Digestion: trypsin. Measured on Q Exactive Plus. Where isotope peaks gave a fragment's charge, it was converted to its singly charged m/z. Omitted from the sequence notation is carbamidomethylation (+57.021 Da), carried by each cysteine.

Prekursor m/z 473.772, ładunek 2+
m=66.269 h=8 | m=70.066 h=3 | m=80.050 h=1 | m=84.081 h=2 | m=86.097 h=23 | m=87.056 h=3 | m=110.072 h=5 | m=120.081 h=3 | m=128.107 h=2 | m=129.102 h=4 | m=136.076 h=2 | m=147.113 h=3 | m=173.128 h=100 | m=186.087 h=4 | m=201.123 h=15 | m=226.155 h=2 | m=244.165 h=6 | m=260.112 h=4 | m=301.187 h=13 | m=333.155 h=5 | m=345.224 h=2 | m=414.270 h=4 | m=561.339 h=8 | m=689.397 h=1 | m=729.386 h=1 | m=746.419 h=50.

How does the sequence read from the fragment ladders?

Precursor: m/z 473.772; charge: 2+; neutral mass: 945.529 Da.

With water plus a proton (19.018) as the starting point, the y ladder from the C-terminus reads:
y1 147.113: +128.095 = K
y2 244.165: +97.052 = P
y3 301.187: +57.022 = G
y4 414.270: +113.083 = L/I
y5 561.339: +147.069 = F
y6 689.397: +128.058 = Q
y7 746.419: +57.022 = G
Last y -> MH+ (whole peptide): 200.12 = a mass that would fit L/I + S, or T + V

Reading, N- to C-terminus: <200.12>GQFLGPK (unresolved stretches are given as masses). Leu and Ile weigh the same, so both are written L.

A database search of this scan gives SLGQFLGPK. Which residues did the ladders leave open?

SL weighs 200.116, for the gap of 200.12.
Its calculated mass is 945.528 Da, and the precursor gives 945.529.

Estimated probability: 0.99
Assigned peaks: y1 = 147.11 | y2 = 244.17 | y3 = 301.19 | y4 = 414.27 | y5 = 561.34 | y6 = 689.40 | y7 = 746.42 | b2 = 201.12 | y1-H2O = 129.10 | y2-H2O = 226.16 | y7-NH3 = 729.39 | a2 = 173.13 | int(GQ) = 186.09 | int(GQF) = 333.16 | P immonium = 70.07 | K-NH3 immonium = 84.08 | L/I immonium = 86.10 | F immonium = 120.08